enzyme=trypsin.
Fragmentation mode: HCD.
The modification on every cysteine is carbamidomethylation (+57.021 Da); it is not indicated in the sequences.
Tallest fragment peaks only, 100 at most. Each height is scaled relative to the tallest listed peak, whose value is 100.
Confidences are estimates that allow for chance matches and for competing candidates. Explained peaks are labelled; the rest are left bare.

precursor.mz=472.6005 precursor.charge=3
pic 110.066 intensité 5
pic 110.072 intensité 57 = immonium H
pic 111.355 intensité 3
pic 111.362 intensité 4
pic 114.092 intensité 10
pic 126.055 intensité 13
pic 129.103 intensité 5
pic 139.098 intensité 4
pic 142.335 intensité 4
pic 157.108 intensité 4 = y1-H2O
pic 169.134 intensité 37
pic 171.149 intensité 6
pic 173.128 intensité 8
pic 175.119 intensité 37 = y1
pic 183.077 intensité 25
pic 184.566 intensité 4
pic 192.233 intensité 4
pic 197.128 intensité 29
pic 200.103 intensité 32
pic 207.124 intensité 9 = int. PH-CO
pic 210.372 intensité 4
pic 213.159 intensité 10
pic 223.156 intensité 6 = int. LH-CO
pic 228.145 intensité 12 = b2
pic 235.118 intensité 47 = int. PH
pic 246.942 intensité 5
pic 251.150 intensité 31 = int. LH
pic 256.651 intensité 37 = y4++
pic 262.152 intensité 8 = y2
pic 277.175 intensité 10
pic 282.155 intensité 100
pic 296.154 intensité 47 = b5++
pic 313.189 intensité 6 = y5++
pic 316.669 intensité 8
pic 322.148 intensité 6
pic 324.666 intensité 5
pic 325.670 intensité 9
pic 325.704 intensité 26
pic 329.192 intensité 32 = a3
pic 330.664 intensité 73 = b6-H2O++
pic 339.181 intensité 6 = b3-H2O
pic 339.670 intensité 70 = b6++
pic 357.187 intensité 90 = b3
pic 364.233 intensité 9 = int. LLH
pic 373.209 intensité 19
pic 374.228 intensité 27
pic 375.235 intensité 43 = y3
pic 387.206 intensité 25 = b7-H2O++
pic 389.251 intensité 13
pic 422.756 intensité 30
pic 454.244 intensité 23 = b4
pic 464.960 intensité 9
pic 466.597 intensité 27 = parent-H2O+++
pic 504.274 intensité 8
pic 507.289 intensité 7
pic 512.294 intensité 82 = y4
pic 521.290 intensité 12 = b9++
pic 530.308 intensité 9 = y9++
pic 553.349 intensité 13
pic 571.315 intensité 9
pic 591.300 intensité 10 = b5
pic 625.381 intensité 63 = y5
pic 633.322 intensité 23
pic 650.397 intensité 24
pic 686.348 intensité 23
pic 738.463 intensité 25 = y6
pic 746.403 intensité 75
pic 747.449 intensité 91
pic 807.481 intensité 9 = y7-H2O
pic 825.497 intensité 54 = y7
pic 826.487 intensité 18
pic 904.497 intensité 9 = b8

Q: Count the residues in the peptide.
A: Residue count: 12.

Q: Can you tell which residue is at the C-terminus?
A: Arginine, R.

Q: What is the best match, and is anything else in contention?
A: RAEPHSLLHLSR [confident]

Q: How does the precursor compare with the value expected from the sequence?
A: The calculated m/z equals 472.6004; accordingly, the error equals +0.2 ppm.

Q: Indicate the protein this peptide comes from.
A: SPRY domain-containing SOCS box protein 2 (SPSB2, Q99619), residues 221 to 232.